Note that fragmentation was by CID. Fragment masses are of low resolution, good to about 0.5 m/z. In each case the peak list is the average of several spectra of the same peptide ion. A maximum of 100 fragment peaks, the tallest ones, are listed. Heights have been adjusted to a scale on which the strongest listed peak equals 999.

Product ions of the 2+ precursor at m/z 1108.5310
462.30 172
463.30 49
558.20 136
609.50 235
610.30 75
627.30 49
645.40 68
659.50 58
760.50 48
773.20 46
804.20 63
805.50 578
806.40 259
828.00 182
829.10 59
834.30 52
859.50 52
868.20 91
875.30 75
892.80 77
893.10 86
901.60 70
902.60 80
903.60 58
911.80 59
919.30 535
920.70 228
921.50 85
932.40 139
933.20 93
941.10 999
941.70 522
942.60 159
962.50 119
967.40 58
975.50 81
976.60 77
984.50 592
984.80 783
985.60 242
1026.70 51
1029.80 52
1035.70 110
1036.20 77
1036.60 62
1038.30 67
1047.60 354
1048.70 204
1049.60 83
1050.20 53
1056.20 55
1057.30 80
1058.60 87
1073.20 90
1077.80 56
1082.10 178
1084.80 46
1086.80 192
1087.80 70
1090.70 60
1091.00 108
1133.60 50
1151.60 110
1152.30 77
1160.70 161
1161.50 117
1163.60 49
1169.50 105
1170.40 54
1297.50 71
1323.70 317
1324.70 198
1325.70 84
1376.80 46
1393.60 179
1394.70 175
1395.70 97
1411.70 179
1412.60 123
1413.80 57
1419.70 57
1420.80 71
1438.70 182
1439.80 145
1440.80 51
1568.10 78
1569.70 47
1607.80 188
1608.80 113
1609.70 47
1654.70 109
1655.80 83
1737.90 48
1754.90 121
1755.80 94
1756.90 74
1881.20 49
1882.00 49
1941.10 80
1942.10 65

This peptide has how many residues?
Its length is 18 residues.

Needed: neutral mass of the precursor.
That works out to 2215.047 Da: (m/z − 1.00728) × 2.

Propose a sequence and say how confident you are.
TFSPESEDYLKNPVFWEK (high, 99%)

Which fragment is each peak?
462.30 y3, 463.30 y3 13C, 609.50 y4, 760.50 b7-18, 805.50 y6, 806.40 y6 13C, 828.00 y13^2, 875.30 b8-18, 941.10 y15^2, 975.50 y16-18^2, 984.80 y16^2, 1035.70 b17^2, 1047.60 y8, 1048.70 y8 13C, 1151.60 b10-18, 1160.70 y9, 1161.50 y9 13C, 1169.50 b10, 1170.40 b10 13C, 1297.50 b11, 1323.70 y10, 1324.70 y10 13C, 1393.60 b12-18, 1411.70 b12, 1412.60 b12 13C, 1420.80 y11-18, 1438.70 y11, 1439.80 y11 13C, 1607.80 b14, 1608.80 b14 13C, 1737.90 b15-17, 1754.90 b15, 1755.80 b15 13C

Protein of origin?
Class B acid phosphatase (aphA, P0AE22), residues 87 to 104.